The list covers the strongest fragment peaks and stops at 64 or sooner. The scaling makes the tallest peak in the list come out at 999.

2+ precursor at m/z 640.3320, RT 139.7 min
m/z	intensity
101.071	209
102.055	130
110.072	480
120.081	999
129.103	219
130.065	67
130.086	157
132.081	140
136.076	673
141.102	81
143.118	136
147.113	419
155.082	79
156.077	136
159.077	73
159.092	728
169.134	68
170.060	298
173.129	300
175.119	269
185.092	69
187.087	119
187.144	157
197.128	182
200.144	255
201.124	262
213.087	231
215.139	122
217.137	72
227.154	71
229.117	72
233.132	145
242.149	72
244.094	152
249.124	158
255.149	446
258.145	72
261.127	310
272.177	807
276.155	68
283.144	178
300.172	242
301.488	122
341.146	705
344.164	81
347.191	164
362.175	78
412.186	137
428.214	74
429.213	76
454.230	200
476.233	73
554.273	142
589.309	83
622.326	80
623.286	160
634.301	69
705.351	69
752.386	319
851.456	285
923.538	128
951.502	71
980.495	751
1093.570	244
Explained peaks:
  147.113 y1
  276.155 y2
  347.191 y3
  476.233 y4
  589.309 y5
  752.386 y6
  851.456 y7
  980.495 y8
  1093.570 y9
  300.172 b2
  429.213 b3
  129.103 y1-18
  130.086 y1-17
  258.145 y2-18
  272.177 a2
  102.055 imm(E)
  136.076 imm(Y)
  159.092 imm(W)
Leading candidate: WLEVYLEAEK [confident, 99%]
Theoretical neutral mass: 1278.6496 Da | Precursor error: -0.1 ppm | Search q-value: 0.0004 | From protein: Paladin (PALD1, Q8JHZ8) | Protein positions: 598-607 | Precursor neutral mass: 1278.649 Da | Residues whose order the peaks leave open: none

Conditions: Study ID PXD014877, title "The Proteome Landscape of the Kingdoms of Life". Sample conditions: organism: Gallus gallus; fraction: high-pH fraction 7. The sample was digested using trypsin. Acquired on Q Exactive with HCD.